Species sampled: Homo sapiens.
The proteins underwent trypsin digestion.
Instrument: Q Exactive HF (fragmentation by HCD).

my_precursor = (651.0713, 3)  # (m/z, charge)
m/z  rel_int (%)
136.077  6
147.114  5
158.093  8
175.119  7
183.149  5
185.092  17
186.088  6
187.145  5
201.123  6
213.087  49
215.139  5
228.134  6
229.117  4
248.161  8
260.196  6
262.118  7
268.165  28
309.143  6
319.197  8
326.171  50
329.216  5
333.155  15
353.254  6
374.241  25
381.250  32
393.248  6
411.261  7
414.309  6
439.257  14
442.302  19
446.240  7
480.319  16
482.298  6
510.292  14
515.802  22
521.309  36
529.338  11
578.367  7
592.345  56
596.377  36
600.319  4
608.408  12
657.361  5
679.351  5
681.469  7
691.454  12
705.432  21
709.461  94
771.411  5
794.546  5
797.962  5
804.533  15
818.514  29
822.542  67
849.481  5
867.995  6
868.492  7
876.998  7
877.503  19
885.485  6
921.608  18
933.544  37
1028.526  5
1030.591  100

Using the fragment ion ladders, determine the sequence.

Precursor m/z 651.0713 at 3+ works out to 1950.192 Da neutral mass.

With water plus a proton (19.018) as the starting point, the y ladder from the C-terminus reads:
y1 147.114: +128.096 = K
y2 260.196: +113.082 = L/I
y3 374.241: +114.045 = N
y4 521.309: +147.068 = F
y5 592.345: +71.036 = A
y6 705.432: +113.087 = L/I
y7 818.514: +113.082 = L/I
y8 933.544: +115.030 = D
y9 1030.591: +97.047 = P
Taking the last y ion from MH+ leaves 920.61 = an open gap

b-ion ladder, read starting at the N-terminus, from a single proton (1.007):
b? 329.216: +328.209 = an open gap
b? 442.302: +113.086 = L/I
b? 596.377: +154.075 = maybe G + P; order not shown
b? 709.461: +113.084 = L/I
b? 822.542: +113.081 = L/I
b? 921.608: +99.066 = V

Combined: [328.209]L[154.075]LLVPDLLAFNLK. These steps give only the mass of each gap. L is written for L/I.

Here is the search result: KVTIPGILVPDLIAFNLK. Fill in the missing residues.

328.209: KVT, 328.211 by calculation
154.075: PG, 154.074 by calculation
The whole peptide comes to 1950.192 Da, against 1950.192 measured.

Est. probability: 99%
Matched peaks: y1 = 147.114, y2 = 260.196, y3 = 374.241, y4 = 521.309, y5 = 592.345, y6 = 705.432, y7 = 818.514, y8 = 933.544, y9 = 1030.591, y9^2 = 515.802, b3 = 329.216, b4 = 442.302, b6 = 596.377, b7 = 709.461, b8 = 822.542, b9 = 921.608, b6-18 = 578.367, b7-18 = 691.454, b8-18 = 804.533, a4 = 414.309, a7 = 681.469, a8 = 794.546, PD-28 internal = 185.092, TI-28 internal = 187.145, VT internal = 201.123, PD internal = 213.087, TI internal = 215.139, NL internal = 228.134, DL internal = 229.117, FN internal = 262.118, IPG internal = 268.165, PDL internal = 326.171, AFN internal = 333.155, IPGI internal = 381.250, VTIP internal = 411.261, PDLI internal = 439.257, IAFN internal = 446.240, PGILV internal = 480.319, PDLIA internal = 510.292, PDLIAF internal = 657.361